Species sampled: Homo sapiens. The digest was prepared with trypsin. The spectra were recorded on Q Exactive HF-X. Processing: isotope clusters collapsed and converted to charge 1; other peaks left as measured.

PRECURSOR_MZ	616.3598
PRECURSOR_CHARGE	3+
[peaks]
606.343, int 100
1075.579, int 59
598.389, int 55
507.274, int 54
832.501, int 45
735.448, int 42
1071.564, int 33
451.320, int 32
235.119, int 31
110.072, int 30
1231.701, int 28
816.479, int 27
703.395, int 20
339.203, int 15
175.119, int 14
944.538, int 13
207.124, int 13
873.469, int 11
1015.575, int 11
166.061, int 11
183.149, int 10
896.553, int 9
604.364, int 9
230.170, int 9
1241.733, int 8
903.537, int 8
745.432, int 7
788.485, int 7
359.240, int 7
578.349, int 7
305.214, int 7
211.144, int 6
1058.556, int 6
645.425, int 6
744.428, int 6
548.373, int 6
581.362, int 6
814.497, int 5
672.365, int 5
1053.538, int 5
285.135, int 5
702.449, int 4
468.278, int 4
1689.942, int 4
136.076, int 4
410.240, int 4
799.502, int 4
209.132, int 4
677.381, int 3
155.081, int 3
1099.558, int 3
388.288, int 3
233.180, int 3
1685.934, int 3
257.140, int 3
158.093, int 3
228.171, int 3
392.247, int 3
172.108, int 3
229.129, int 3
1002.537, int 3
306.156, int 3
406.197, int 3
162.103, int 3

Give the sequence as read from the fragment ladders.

In neutral form, the 3+ precursor at m/z 616.3598 has a mass of 1846.058 Da.

Beginning at water plus a proton (19.018), read the y ions from the C-terminus:
y1 451.320: +432.302 = K(+304.21)
y2 598.389: +147.069 = F
y3 735.448: +137.059 = H
y4 832.501: +97.053 = P
y5 903.537: +71.036 = A
y ion 1241.733: +338.196 = an unresolved gap
From: last y ion; to: whole peptide (MH+); difference: 605.33 = possibly D + W, after taking off the terminal +304.21

Series: b; read from: N-terminus; start: a proton (1.007):
b1 392.247: +391.240 = S with the terminal +304.21
b2 507.274: +115.027 = D
b3 606.343: +99.069 = V
b4 703.395: +97.052 = P
b5 816.479: +113.084 = L/I
b6 944.538: +128.059 = Q
b7 1015.575: +71.037 = A

The peptide matched here is (tmtpro)-SDVPIQAPHFK(tmtpro); its mass is calculated as 1846.060 Da. The mass differences alone cannot distinguish L from I.

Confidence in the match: 99%
Fragment assignments:
m/z 451.32: y1
m/z 598.39: y2
m/z 735.45: y3
m/z 832.50: y4
m/z 903.54: y5
m/z 1241.73: y8
m/z 392.25: b1
m/z 507.27: b2
m/z 606.34: b3
m/z 703.40: b4
m/z 816.48: b5
m/z 944.54: b6
m/z 1015.58: b7
m/z 581.36: y2-NH3
m/z 578.35: a3
m/z 788.49: a5
m/z 183.15: internal-PI-CO
m/z 207.12: internal-PH-CO
m/z 211.14: internal-PI
m/z 235.12: internal-PH
m/z 257.14: internal-HF-CO
m/z 285.14: internal-HF
m/z 306.16: internal-APH
m/z 339.20: internal-PIQ
m/z 410.24: internal-PIQA
m/z 110.07: imm H
m/z 305.21: whole tag